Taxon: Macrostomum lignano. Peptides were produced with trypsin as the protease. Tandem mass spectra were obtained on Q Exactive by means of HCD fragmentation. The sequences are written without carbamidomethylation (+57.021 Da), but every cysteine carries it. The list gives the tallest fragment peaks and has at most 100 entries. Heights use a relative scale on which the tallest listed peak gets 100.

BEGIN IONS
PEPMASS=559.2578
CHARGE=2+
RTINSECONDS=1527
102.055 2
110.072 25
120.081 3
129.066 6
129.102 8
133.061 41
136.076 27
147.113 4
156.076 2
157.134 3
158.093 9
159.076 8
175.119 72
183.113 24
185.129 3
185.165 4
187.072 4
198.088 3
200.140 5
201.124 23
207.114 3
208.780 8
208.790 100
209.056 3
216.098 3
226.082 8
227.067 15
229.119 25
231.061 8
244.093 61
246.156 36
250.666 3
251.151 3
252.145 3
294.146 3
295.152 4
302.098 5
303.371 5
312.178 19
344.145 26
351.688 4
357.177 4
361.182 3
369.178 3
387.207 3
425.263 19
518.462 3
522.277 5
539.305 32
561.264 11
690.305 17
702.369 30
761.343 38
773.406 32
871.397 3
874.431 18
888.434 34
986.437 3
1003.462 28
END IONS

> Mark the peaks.
175.119 (y1), 246.156 (y2), 361.182 (y3), 561.264 (y5), 690.305 (y6), 761.343 (y7), 874.431 (y8), 244.093 (b2), 357.177 (b3), 158.093 (y1-NH3), 226.082 (b2-H2O), 227.067 (b2-NH3), 216.098 (a2), 102.055 (immonium E)

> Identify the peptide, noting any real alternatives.
DQLAEAEDAR (prob. 90%)

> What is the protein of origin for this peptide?
Paramyosin (A0A1I8I3Y4), residues 1525 to 1534; it is shared, with other genes numbering 2.

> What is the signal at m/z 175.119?
Peak at m/z 175.119, assigned y1: the last residue (R), charge 1+.

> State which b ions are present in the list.
b2 and b3.